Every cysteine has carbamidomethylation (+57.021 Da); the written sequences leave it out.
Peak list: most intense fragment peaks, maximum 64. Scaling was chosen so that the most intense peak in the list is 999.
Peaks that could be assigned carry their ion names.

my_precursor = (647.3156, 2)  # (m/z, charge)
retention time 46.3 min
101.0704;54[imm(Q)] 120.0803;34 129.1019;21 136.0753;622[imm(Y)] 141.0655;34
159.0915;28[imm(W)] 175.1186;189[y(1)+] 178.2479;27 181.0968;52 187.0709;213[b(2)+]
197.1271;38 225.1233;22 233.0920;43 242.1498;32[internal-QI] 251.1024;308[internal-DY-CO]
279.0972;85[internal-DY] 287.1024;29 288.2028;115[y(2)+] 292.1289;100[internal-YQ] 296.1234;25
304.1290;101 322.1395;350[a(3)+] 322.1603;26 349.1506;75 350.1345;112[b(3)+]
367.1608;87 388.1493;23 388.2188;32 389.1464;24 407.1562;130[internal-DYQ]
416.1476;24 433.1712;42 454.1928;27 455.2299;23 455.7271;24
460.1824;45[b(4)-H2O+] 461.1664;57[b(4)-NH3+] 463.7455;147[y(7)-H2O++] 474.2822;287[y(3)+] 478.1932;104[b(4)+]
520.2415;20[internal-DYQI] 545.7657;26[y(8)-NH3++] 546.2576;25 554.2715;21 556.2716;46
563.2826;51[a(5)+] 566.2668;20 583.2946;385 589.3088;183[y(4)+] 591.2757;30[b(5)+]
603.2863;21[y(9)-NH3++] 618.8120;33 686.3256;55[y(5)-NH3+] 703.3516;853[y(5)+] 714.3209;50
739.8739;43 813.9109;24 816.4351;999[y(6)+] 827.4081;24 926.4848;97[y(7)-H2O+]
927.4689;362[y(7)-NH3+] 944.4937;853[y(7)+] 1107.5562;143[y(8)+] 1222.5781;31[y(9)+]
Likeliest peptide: ADYQINDWLR
Match confidence: 0.99
Modifications: none
Matched intensity: 82%
Bonds covered: 9 of 9
Observed mass: 1292.617 Da

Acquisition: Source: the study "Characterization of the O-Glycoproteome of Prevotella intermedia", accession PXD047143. Derived from Prevotella intermedia ATCC 25611 = DSM 20706. Conditions of this sample: strain: ATCC 25611. Proteolytic enzyme: trypsin. The instrument used was Orbitrap Fusion Lumos.